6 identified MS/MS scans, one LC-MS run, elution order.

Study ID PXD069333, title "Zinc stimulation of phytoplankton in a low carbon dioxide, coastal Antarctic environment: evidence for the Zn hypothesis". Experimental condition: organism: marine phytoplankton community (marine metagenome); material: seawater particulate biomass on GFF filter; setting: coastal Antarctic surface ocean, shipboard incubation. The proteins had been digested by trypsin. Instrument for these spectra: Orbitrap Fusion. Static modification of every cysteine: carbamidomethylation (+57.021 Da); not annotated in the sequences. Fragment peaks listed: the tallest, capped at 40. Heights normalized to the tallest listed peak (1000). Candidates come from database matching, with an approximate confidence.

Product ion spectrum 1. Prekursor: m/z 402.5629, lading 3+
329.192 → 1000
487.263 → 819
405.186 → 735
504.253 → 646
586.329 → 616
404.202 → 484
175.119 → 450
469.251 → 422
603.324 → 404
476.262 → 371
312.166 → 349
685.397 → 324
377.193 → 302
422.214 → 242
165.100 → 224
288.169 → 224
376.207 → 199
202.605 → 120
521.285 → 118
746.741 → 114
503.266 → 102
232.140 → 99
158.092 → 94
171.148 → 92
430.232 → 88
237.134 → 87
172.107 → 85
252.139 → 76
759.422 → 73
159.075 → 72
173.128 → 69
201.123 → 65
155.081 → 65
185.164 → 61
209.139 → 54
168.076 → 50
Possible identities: {"NGVHIVVGTPGR": "99%"}
Peak annotations: y1 (175.119), y2 (232.140), y3 (329.192), y3(2+) (165.100), y5 (487.263), y6 (586.329), y7 (685.397), b5 (521.285), y1-NH3 (158.092), y3-NH3 (312.166), y5-H2O (469.251), b5-H2O (503.266), b5-NH3 (504.253), b5-H2O(2+) (252.139), b6-NH3 (603.324), int. PG (155.081), int. GT (159.075), int. VH-CO (209.139), int. VH (237.134)

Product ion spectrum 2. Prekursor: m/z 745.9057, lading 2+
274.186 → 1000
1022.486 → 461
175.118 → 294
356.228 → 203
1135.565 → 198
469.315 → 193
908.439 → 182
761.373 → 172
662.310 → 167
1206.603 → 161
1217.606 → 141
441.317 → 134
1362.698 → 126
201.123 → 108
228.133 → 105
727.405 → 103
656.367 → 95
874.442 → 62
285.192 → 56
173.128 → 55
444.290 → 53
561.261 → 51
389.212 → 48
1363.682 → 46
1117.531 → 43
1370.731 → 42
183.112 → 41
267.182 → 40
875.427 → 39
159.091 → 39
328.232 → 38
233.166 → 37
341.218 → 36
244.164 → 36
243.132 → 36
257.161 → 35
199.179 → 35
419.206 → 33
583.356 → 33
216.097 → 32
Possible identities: {"KGVAINFVTGDDVR": "90%"}
Peak annotations: y1 (175.118), y2 (274.186), y3 (389.212), y5 (561.261), y6 (662.310), y7 (761.373), y8 (908.439), y9 (1022.486), y10 (1135.565), y11 (1206.603), y13 (1362.698), b3 (285.192), b4 (356.228), b5 (469.315), b6 (583.356), b12 (1217.606), y2-NH3 (257.161), b3-H2O (267.182), a4 (328.232), a5 (441.317), int. VT-CO (173.128), int. VT-H2O (183.112), int. VT (201.123), int. IN (228.133), int. GVAI (341.218)

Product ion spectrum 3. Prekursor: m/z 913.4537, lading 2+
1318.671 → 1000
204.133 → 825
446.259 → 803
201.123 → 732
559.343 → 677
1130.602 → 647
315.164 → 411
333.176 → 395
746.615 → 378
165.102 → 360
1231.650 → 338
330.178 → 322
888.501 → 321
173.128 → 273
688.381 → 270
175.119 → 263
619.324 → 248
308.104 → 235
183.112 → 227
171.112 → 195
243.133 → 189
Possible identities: {"VTFCSTGGGASLELLEGK": "99%"}
Peak annotations: y2 (204.133), y3 (333.176), y4 (446.259), y5 (559.343), y6 (688.381), y8 (888.501), y12 (1130.602), y13 (1231.650), y14 (1318.671), b2 (201.123), y3-H2O (315.164), b2-H2O (183.112), b3-H2O (330.178), a2 (173.128), int. LE (243.133), int. FC (308.104)

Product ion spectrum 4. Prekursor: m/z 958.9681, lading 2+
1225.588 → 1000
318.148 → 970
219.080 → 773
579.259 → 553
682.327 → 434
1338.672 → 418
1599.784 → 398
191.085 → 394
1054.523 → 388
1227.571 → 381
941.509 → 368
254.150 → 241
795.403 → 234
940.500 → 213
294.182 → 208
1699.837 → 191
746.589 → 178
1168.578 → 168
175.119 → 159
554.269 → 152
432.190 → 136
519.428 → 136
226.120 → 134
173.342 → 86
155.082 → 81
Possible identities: {"M[+15.9949]AVNFIGNSTAIQEMFK": "99%"}
Peak annotations: y2 (294.182), y4 (554.269), y5 (682.327), y6 (795.403), y9 (1054.523), y10 (1168.578), y11 (1225.588), y12 (1338.672), y14 (1599.784), b2 (219.080), b3 (318.148), b4 (432.190), b5 (579.259), b2-CH4SO (155.082), b3-CH4SO (254.150), a2 (191.085)

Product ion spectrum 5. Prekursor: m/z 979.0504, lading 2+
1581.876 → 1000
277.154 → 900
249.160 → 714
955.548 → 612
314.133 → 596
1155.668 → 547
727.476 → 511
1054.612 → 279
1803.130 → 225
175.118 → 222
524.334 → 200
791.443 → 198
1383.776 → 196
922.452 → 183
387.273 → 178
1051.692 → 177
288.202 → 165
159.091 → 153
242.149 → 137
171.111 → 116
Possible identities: {"YLVPTDLTVGQFVHVIR": "99%"}
Peak annotations: y1 (175.118), y2 (288.202), y3 (387.273), y4 (524.334), y8 (955.548), y9 (1054.612), y10 (1155.668), y12 (1383.776), y14 (1581.876), y14(2+) (791.443), b2 (277.154), a2 (249.160), int. PTD (314.133)

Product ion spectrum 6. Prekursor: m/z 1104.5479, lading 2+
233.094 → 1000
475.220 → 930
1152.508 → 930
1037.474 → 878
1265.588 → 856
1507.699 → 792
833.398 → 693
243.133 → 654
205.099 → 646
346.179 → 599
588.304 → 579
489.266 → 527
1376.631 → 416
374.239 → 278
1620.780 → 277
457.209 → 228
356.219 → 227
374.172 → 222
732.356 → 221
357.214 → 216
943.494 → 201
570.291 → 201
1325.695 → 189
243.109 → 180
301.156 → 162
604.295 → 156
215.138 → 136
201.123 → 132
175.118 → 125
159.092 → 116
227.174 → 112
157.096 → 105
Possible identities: {"TMLELLNQLDGFTQDDNIK": "99%"}
Peak annotations: y3 (374.239), y4 (489.266), y5 (604.295), y6 (732.356), y7 (833.398), y10 (1152.508), y11 (1265.588), y13 (1507.699), y14 (1620.780), b2 (233.094), b3 (346.179), b4 (475.220), b5 (588.304), b8 (943.494), y3-NH3 (357.214), y12-NH3 (1376.631), b4-H2O (457.209), b5-H2O (570.291), a2 (205.099), int. LE-CO (215.138), int. LL (227.174), int. NQ (243.109), int. LE (243.133), int. LEL (356.219), int. MLE (374.172)